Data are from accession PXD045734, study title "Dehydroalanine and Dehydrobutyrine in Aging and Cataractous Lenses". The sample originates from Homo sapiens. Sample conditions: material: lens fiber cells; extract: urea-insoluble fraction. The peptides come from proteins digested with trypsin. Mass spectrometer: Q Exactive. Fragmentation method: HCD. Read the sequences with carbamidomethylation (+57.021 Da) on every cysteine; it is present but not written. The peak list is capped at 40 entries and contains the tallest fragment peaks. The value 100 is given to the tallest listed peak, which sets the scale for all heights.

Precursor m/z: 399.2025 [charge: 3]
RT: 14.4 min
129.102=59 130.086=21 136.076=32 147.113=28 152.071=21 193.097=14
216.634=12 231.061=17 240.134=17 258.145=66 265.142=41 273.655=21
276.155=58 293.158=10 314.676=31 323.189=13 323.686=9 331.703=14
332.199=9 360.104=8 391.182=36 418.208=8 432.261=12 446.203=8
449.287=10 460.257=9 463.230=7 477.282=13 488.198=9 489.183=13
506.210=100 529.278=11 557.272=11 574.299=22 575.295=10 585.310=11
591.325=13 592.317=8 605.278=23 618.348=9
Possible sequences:
* KKGYNVN[+0.9840]DEK (confidence 99%)
Modified residues: deamidation on N7
Share of listed intensity explained: 64%
Backbone bonds with an ion: 7 of 9
Organism: Homo sapiens
Peaks accounted for:
ion	m/z
y1+	147.113
y2+	276.155
y3+	391.182
y4+	506.210
y5+	605.278
b2++	129.102
b4+	477.282
b5+	591.325
y1-NH3+	130.086
y2-H2O+	258.145
y4-H2O+	488.198
y4-NH3+	489.183
b4-NH3+	460.257
b5-NH3+	574.299
a4+	449.287
int. N[+0.9840]D	231.061
int. N[+0.9840]DE	360.104
int. KGYN	463.230
imm. Y	136.076